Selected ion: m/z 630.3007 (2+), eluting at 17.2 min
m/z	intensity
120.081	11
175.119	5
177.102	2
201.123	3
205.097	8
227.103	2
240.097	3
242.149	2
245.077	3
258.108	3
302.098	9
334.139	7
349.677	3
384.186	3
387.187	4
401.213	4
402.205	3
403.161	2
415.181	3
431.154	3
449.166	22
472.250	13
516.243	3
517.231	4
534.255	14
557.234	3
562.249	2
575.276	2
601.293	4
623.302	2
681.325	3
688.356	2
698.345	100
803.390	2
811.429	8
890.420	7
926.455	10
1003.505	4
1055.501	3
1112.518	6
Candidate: FGEDIPEAPER
Certainty: confident, 99%
Explained intensity: 84%
Backbone bonds with an ion: 9 of 10
Measured neutral mass: 1258.587 Da
Order taken from the database: P9-E10
Assigned peaks:
175.119 → y1
401.213 → y3
472.250 → y4
601.293 → y5
698.345 → y6
349.677 → y6(2+)
811.429 → y7
926.455 → y8
1055.501 → y9
1112.518 → y10
205.097 → b2
334.139 → b3
449.166 → b4
562.249 → b5
384.186 → y3-NH3
681.325 → y6-NH3
431.154 → b4-H2O
177.102 → a2
534.255 → a5
227.103 → int. PE
245.077 → int. ED
302.098 → int. GED
415.181 → int. GEDI
120.081 → imm. F

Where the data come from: In terms of species, the sample is from Homo sapiens. Ion dissociation was performed by HCD.